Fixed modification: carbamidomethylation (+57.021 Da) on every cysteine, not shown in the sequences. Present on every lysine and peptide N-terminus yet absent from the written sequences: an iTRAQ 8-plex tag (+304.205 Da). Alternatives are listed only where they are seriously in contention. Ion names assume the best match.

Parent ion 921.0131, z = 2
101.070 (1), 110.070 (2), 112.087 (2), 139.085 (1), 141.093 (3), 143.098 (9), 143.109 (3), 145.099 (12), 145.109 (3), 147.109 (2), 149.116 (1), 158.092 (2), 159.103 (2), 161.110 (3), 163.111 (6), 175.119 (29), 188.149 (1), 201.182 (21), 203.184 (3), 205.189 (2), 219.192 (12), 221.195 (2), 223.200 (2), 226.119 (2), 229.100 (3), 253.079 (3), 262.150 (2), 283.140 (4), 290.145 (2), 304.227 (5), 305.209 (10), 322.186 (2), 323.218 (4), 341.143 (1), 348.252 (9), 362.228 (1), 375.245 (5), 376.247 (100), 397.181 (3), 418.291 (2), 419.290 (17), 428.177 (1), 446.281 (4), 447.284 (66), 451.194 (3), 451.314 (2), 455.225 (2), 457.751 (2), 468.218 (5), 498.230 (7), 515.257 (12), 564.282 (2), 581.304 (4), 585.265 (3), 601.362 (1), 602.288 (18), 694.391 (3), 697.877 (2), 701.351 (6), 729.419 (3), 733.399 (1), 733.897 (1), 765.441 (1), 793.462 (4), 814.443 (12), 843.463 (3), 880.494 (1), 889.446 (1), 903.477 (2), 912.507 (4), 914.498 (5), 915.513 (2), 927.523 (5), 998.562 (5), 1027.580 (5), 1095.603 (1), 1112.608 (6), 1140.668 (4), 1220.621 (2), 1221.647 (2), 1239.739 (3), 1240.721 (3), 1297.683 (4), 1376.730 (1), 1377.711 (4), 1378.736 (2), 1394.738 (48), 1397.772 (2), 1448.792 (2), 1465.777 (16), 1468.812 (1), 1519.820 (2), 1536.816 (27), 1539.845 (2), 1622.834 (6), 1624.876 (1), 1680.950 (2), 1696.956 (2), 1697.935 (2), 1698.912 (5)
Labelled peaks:
  175.12 y1+
  290.15 y2+
  515.26 y4+
  602.29 y5+
  701.35 y6+
  814.44 y7+
  927.52 y8+
  998.56 y9+
  1112.61 y10+
  1297.68 y12+
  1394.74 y13+
  697.88 y13++
  1465.78 y14+
  733.40 y14++
  376.25 b1+
  447.28 b2+
  601.36 b4+
  729.42 b5+
  843.46 b6+
  914.50 b7+
  1027.58 b8+
  1140.67 b9+
  1239.74 b10+
  158.09 y1-NH3+
  498.23 y4-NH3+
  585.27 y5-NH3+
  1376.73 y13-H2O+
  1377.71 y13-NH3+
  348.25 a1+
  419.29 a2+
  912.51 precursor-NH3++
  226.12 PQ internal
  283.14 PGQ internal
  341.14 PQD internal
  397.18 PGQN internal
  428.18 SPQD internal
  468.22 PGQNA internal
  581.30 PGQNAI internal
  101.07 imm Q
  112.09 imm R-NH3
  733.90 y14++ iso1
Possible peptides: {"AAPGQNAILVSPQDR": "99%"}
Chemical formula: C72[13C]7H133N24[15N]O25
Calculated mass: 1840.0110 Da
Error: +0.4 ppm
Matched intensity: 66%
Bond coverage: 13 of 14
Order not shown by the fragments: P12-Q13

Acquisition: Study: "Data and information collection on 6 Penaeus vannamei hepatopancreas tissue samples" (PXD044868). Sample source (organism): Penaeus vannamei. Sample conditions: material: hepatopancreas; treatment: white spot syndrome virus infection; time: 12 h post infection. The peptides come from proteins digested with trypsin. Mass spectrometer used: Q Exactive HF.